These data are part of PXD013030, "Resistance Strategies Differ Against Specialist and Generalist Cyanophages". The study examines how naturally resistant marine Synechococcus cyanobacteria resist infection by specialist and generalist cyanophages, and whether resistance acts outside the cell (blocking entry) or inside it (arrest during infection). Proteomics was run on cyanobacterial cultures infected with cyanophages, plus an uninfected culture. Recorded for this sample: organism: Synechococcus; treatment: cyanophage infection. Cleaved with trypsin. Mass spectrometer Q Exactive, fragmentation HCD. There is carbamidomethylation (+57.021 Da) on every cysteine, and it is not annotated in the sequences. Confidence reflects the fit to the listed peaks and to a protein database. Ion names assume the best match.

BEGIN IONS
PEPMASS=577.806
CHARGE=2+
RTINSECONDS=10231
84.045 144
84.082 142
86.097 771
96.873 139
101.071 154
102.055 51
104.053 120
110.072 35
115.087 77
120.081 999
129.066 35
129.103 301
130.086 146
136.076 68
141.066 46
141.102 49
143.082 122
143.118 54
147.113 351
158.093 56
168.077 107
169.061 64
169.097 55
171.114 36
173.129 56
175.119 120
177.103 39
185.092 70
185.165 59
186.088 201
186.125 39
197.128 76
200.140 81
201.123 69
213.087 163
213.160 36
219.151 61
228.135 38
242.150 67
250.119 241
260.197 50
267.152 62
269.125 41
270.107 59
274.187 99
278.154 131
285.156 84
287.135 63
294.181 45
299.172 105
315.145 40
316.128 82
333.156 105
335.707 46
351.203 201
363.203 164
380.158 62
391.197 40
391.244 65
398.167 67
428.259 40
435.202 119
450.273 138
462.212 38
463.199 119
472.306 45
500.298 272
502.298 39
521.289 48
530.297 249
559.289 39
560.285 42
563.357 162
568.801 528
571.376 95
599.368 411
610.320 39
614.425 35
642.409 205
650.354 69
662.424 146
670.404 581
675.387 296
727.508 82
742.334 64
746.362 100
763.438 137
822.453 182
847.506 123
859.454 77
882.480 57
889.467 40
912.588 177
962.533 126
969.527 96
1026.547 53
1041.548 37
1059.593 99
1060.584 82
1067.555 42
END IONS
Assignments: y1 147.113, y2 278.154, y6 675.387, y7 822.453, y8 969.527, y9 1026.547, b2 186.088, b3 333.156, y1-H2O 129.103, y1-NH3 130.086, y5-NH3 559.289, b2-H2O 168.077, b2-NH3 169.061, b3-H2O 315.145, b3-NH3 316.128, b4-H2O 462.212, b4-NH3 463.199, b7-H2O 746.362, b8-H2O 859.454, a1 101.071, a2 158.093, prec-H2O²⁺ 568.801, VGQ internal 285.156, GQL internal 299.172, Imm-Q-NH3 84.045, Imm-K-NH3 84.082, Imm-L/I 86.097, Imm-M 104.053, Imm-F 120.081
ID: QGFFVGQLMK
Assignment confidence: 0.99
PTMs: none
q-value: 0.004
Observed mass: 1153.597 Da
Termini: one end was not made by the enzyme